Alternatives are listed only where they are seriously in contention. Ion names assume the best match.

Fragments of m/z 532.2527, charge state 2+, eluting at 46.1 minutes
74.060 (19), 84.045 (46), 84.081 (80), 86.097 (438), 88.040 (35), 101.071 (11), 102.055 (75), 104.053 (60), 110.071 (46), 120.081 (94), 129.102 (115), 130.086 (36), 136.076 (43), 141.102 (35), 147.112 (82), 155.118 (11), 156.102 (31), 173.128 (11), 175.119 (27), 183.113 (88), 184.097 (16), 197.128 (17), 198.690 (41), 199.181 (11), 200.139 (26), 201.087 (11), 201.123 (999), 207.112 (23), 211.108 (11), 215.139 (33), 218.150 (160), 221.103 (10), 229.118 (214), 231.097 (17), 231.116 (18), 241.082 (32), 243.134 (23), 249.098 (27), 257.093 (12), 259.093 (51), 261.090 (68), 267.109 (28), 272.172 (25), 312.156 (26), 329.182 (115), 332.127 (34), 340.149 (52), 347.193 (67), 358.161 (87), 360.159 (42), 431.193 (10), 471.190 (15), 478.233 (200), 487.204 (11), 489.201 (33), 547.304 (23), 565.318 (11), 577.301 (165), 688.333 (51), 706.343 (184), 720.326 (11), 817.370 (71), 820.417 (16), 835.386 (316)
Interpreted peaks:
- y1 +K, 147.112
- y2 +A, 218.150
- y3 +E, 347.193
- y4 +M, 478.233
- y5 +V, 577.301
- y6 +E, 706.343
- y7 +E, 835.386
- b2 +DL, 229.118
- b3 +E, 358.161
- b4 +E, 487.204
- y1-H2O, 129.102
- y1-NH3, 130.086
- y2-H2O, 200.139
- y3-H2O, 329.182
- y6-H2O, 688.333
- y7-H2O, 817.370
- b2-H2O, 211.108
- b3-H2O, 340.149
- a1, 88.040
- a2, 201.123
- int(EA), 201.087
- int(LE-CO), 215.139
- int(EE-CO), 231.097
- int(VM), 231.116
- int(EE-H2O), 241.082
- int(LE), 243.134
- int(EE), 259.093
- int(ME), 261.090
- int(MEA), 332.127
- int(EVM), 360.159
- int(VMEA), 431.193
- int(EEVM), 489.201
- Imm-E-H2O, 84.045
- Imm-K-NH3, 84.081
- Imm-L/I, 86.097
- Imm-E, 102.055
- Imm-M, 104.053
Possible sequences:
* DLEEVMEAK: 99%
Modifications: none
Precursor error: +0.5 ppm
Matched intensity: 85%
Backbone bonds with an ion: 7 of 8
Measured neutral mass: 1062.491 Da
Residues whose order the peaks leave open: D1-L2

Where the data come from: The origin of the sample is Schistosoma mansoni. Recorded for this sample: material: esophageal fragment; time: adult, 45 days after mouse infection. The proteins underwent trypsin digestion.